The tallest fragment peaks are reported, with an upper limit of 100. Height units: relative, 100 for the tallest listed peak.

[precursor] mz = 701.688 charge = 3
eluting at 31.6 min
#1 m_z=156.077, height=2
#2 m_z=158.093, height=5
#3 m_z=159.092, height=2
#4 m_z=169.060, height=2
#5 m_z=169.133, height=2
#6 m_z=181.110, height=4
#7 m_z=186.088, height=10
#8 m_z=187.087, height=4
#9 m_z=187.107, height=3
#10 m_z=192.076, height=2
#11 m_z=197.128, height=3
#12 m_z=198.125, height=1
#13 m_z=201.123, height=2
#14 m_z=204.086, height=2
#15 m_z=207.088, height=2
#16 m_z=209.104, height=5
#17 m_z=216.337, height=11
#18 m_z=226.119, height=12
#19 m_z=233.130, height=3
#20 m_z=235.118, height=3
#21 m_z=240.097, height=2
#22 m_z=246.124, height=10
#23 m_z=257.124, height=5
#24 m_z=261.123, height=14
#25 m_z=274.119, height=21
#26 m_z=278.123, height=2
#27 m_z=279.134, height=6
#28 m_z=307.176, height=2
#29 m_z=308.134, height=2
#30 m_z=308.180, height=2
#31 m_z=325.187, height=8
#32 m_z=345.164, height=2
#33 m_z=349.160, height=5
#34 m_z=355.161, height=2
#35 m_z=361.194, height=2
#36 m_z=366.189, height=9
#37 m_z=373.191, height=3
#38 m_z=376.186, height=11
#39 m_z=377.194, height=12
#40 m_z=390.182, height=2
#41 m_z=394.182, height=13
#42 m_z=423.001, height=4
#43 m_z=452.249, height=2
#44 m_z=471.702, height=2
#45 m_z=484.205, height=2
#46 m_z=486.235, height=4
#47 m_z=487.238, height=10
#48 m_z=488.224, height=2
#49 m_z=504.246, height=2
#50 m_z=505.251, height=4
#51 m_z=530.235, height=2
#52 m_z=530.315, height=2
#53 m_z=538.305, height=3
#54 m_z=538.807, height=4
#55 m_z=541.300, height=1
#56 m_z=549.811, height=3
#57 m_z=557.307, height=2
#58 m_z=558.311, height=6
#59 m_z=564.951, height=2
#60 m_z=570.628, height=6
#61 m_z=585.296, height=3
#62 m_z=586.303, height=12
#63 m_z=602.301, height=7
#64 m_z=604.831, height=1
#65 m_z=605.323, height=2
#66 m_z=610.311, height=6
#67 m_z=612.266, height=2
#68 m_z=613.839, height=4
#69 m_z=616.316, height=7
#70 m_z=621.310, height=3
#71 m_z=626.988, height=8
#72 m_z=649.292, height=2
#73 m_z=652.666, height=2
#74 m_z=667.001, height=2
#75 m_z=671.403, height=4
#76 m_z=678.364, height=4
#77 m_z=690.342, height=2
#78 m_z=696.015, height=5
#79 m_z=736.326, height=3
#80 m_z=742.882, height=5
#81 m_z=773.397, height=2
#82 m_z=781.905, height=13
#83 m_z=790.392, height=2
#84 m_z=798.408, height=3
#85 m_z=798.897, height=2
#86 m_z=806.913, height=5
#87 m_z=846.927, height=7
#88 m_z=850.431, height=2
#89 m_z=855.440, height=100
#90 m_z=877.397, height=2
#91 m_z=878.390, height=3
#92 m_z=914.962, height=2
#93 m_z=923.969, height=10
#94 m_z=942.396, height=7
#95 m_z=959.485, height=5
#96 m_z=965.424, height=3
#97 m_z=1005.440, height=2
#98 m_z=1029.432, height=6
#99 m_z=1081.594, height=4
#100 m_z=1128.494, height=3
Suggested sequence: NAAHPQEEQPQGQPIRRF [0.90]
Modifications: none | Molecular formula: C90H139N31O28 | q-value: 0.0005 | Taxon: Hermetia illucens | Neutral mass: 2102.042 Da | Residues whose order the peaks leave open: N1-A2, P10-F18
Peak assignments: 158.093 = a2; 169.060 = b2-NH3; 186.088 = b2; 240.097 = b3-NH3; 246.124 = b5²⁺; 257.124 = b3; 355.161 = internal PQE; 366.189 = a4; 377.194 = internal AAHP; 394.182 = b4; 484.205 = internal PQEE; 541.300 = y9-NH3²⁺; 549.811 = y9²⁺; 605.323 = y10-NH3²⁺; 612.266 = internal PQEEQ; 613.839 = y10²⁺; 616.316 = y15³⁺; 671.403 = y5-NH3; 678.364 = y11²⁺; 696.015 = parent-NH3³⁺; 742.882 = y12²⁺; 798.408 = y13-NH3²⁺; 806.913 = y13²⁺; 846.927 = y14-NH3²⁺; 855.440 = y14²⁺; 914.962 = y15-H2O²⁺; 923.969 = y15²⁺; 959.485 = y16²⁺; 1005.440 = b9; 1081.594 = y9-NH3

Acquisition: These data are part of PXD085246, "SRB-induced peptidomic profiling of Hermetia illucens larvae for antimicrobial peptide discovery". The biological source of the sample is Hermetia illucens. Sample conditions: material: whole larvae; time: fifth-instar larvae, 24 h after challenge; treatment: untreated control; extract: 8 M urea lysate, ultrafiltration filtrate (peptides). The analysis was done without digesting the sample with a protease. The peptide ions were fragmented by HCD; the mass spectrometer was Q Exactive HF-X.